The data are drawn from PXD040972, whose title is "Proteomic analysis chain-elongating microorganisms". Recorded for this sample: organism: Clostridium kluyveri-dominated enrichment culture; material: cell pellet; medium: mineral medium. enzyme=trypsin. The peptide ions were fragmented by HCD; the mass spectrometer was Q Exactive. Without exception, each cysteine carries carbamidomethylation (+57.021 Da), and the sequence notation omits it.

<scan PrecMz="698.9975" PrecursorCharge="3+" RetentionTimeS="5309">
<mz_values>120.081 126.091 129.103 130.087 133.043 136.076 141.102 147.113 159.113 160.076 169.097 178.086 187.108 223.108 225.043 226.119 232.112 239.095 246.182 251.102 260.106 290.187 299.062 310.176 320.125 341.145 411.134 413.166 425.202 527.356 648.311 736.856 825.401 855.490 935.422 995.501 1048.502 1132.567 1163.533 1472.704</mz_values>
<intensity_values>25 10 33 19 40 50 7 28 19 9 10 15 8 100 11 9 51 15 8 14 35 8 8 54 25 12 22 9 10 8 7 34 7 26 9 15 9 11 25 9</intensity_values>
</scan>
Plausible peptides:
1. SYCVIPQDHGLSEALDYK - 0.99
Theoretical neutral mass: 2093.9728 Da | Mass error: -1.0 ppm | Intensity explained: 68% | Bonds covered: 9 of 17 | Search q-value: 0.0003 | Order not shown by the fragments: S1-Y2, V4-I5, P6-D8, G10-L11, S12-L15
Annotated peaks: 147.113 = y1; 310.176 = y2; 425.202 = y3; 825.401 = y7; 995.501 = y9; 1132.567 = y10; 1472.704 = y13; 736.856 = y13^2; 251.102 = b2; 411.134 = b3; 129.103 = y1-H2O; 130.087 = y1-NH3; 223.108 = a2; 226.119 = PQ internal; 232.112 = CV-CO internal; 260.106 = CV internal; 341.145 = PQD internal; 648.311 = PQDHGL internal; 133.043 = immonium C(cam); 136.076 = immonium Y